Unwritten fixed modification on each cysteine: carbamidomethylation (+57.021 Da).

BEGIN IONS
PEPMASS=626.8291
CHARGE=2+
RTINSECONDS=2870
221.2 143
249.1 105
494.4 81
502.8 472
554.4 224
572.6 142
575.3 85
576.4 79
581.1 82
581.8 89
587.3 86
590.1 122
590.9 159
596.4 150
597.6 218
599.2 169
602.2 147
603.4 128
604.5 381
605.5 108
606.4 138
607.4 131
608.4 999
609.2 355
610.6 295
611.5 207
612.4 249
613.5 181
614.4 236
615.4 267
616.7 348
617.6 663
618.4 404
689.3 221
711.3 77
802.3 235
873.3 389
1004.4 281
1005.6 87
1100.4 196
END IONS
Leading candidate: TFMALNHGLDK[+6.0201]
Match confidence: 99%
Modifications: a heavy SILAC label on K11; Formula: C49[13C]6H87N15O16S; Calculated mass: 1251.6377 Da; Mass error: +4.7 ppm; Share of listed intensity explained: 30%; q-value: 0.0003; Source protein: Stromal interaction molecule 1 (Stim1, P70302); Location: 582-592; Taxon: Mus musculus; Order taken from the database: T1-F2, H7-D10
Fragment annotation: 249.1 (b2), 502.8 (y9^2), 575.3 (y5), 617.6 (precursor-H2O^2), 689.3 (y6), 802.3 (y7), 873.3 (y8), 1004.4 (y9), 1005.6 (y9+i), 1100.4 (b10)

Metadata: Sample origin: Mus musculus. Sample conditions: strain: TtT/GF; material: cultured cells; silac mix: vehicle (light) and SB431542 TGFβ receptor I inhibitor (heavy); fraction: fraction 14. Digestion enzyme: trypsin. Spectra were acquired on LTQ Orbitrap. The fragment scans are low resolution (about ±0.5 m/z).